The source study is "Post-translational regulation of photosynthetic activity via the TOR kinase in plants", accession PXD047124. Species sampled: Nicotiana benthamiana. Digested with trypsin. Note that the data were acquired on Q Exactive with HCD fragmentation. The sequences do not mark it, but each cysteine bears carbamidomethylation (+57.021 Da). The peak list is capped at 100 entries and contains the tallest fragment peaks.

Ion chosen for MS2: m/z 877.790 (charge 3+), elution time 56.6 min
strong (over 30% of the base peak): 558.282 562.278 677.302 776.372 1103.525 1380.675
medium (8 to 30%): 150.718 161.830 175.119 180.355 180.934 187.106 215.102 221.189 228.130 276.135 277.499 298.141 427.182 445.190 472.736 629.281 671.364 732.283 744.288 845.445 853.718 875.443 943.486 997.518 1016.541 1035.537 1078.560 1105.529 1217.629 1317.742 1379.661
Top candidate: DVTELIGNTPLVYLNNVVDGCVAR
Match confidence: 0.99
Mods: only the fixed ones
Monoisotopic mass: 2630.3374 Da
Backbone bonds with an ion: 12 of 23
Order taken from the database: D1-V2, T3-E4, G7-T9, P10-V12, Y13-L14, G20-A23
Explained peaks: 175.119 -> y1, 187.106 -> a2, 215.102 -> b2, 298.141 -> b3-18, 427.182 -> b4-18, 445.190 -> b4, 558.282 -> b5, 562.278 -> y5, 671.364 -> b6, 677.302 -> y6, 776.372 -> y7, 875.443 -> y8, 943.486 -> b9, 1103.525 -> y10, 1379.661 -> y12, 1380.675 -> y12+i